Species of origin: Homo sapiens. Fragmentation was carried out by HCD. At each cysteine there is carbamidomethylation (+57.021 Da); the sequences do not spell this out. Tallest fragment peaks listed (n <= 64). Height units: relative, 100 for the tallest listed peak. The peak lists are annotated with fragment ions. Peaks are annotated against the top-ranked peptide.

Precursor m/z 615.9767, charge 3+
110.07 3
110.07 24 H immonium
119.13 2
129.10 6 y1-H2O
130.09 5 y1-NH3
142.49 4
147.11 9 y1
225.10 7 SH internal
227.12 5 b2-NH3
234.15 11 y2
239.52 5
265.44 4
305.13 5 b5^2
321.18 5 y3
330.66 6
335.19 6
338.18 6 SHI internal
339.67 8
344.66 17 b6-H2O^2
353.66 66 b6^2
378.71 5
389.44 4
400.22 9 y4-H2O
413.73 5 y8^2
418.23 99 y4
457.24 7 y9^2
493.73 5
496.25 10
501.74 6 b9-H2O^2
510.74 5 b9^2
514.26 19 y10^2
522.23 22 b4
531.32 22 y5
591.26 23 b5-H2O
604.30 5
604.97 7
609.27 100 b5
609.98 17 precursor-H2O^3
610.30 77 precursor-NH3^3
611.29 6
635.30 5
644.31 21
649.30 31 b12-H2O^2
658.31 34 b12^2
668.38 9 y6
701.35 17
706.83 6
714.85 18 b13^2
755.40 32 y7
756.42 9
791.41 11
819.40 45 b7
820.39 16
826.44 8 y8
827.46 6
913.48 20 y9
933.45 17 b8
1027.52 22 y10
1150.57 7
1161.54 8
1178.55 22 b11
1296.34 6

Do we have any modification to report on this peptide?
No, none to report.

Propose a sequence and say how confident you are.
1. SRYDSPINSASHIPSSK	secure, 99%